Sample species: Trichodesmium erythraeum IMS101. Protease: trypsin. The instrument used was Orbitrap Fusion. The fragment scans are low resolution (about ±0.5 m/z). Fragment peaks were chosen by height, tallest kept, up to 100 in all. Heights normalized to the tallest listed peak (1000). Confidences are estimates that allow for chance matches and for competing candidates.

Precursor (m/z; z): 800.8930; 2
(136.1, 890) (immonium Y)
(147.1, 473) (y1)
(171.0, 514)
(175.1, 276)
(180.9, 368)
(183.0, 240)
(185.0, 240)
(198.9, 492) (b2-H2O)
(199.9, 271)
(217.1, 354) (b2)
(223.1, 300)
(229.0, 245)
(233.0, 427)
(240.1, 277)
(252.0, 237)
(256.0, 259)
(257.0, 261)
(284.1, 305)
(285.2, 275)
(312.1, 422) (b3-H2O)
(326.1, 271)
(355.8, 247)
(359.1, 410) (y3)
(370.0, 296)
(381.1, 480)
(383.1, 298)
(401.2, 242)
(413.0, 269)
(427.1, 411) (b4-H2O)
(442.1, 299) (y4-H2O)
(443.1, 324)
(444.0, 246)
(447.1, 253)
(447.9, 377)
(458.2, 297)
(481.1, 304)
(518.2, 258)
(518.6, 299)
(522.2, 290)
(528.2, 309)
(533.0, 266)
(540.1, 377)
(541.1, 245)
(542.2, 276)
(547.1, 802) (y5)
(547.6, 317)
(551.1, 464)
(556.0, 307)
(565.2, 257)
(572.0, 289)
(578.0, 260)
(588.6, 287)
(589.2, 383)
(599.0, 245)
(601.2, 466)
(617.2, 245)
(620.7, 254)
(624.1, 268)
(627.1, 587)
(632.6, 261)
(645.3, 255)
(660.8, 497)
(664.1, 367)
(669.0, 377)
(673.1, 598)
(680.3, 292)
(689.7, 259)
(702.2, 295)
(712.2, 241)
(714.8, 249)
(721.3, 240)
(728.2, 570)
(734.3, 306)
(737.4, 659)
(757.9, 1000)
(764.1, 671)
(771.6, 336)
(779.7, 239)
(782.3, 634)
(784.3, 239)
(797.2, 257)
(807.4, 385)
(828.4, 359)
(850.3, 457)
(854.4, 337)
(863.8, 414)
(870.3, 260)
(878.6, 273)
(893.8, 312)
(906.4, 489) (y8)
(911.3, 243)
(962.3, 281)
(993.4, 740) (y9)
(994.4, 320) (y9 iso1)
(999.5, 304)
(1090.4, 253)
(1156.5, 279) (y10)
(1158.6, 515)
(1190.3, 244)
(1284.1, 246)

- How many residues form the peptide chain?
  14 residues.

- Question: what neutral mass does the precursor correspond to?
  Neutral mass: 1599.771 Da; formula: (m/z − 1.00728) × 2.

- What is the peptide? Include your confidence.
  ESLDYSDMLSTIVK (prob. 0.99)

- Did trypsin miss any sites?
  It has none.